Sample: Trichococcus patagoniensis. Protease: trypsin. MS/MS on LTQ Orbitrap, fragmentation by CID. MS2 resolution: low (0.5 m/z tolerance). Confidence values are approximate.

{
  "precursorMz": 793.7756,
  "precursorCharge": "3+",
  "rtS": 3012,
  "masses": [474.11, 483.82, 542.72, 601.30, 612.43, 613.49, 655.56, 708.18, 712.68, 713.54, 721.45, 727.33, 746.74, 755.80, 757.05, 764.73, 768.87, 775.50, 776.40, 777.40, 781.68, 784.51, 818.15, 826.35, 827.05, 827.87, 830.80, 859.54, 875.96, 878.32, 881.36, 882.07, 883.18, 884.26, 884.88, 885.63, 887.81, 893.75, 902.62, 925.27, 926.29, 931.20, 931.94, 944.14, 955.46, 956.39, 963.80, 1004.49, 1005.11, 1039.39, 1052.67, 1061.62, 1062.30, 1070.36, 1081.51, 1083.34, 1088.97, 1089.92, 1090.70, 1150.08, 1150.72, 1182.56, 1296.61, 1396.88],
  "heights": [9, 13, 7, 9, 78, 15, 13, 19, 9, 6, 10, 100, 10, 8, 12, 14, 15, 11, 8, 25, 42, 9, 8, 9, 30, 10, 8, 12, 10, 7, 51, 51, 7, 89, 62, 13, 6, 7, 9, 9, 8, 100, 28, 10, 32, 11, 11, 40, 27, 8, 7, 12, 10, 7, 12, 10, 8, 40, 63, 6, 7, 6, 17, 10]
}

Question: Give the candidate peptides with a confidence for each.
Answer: SLGNFVTVHDILKEVDPQVLR, probability 0.99

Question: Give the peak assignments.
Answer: 542.72 -> y9++; 601.30 -> b6-NH3; 612.43 -> y5; 613.49 -> y5 isotope; 655.56 -> y11++; 708.18 -> y18+++; 712.68 -> y12++ or b13++; 727.33 -> y6; 764.73 -> y20+++; 768.87 -> b14-NH3++ or b14-H2O++; 777.40 -> b14++; 781.68 -> y13++; 826.35 -> y7; 827.05 -> b15++; 830.80 -> y14++; 881.36 -> y15++; 884.26 -> b16++; 931.20 -> y16++; 955.46 -> y8 or b9; 1004.49 -> y17++; 1052.67 -> y18-H2O++; 1061.62 -> y18++; 1070.36 -> b10; 1089.92 -> y19++; 1296.61 -> b12